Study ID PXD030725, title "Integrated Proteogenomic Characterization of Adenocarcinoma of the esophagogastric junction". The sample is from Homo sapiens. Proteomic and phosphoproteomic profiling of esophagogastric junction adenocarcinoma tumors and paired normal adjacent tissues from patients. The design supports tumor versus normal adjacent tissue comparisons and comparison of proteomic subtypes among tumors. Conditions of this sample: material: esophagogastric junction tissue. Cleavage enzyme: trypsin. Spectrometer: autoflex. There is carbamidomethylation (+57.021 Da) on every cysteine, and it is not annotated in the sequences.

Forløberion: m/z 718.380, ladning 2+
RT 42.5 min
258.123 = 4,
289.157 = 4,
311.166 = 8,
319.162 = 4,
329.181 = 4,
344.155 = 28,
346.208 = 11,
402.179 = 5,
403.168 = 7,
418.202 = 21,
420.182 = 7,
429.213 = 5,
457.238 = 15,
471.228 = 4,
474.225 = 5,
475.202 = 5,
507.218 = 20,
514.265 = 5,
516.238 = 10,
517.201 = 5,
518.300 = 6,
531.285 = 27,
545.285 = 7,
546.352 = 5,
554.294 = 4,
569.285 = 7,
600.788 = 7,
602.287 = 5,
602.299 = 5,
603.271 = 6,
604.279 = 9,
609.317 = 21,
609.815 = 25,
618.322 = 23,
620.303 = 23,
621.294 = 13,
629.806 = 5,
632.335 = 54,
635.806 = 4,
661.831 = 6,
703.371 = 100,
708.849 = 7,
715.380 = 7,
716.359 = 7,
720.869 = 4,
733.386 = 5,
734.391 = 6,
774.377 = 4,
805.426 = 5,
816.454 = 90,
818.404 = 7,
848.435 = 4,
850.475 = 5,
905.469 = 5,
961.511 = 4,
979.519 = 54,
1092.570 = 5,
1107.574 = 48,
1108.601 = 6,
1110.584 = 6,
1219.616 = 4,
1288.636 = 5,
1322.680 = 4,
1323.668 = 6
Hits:
1. ISQQYLATLENR 99%
Modified residues: none | Chemical formula: C62H102N18O21 | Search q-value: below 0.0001 | From protein: Gasdermin-B (GSDMB, Q8TAX9) | Residues the ladder does not order: N11-R12
Ion assignments: y2 = 289.157 | y3 = 418.202 | y4 = 531.285 | y5 = 632.335 | y6 = 703.371 | y7 = 816.454 | y8 = 979.519 | y9 = 1107.574 | y9^2 = 554.294 | y10^2 = 618.322 | y11 = 1322.680 | y11^2 = 661.831 | b3 = 329.181 | b4 = 457.238 | b5 = 620.303 | b6 = 733.386 | b8 = 905.469 | y4-17 = 514.265 | y8-18 = 961.511 | y9-18^2 = 545.285 | y10-18^2 = 609.317 | y10-17^2 = 609.815 | b3-18 = 311.166 | b5-18 = 602.299 | b5-17 = 603.271 | b6-18 = 715.380 | b6-17 = 716.359 | internal-SQQ = 344.155 | internal-SQQY = 507.218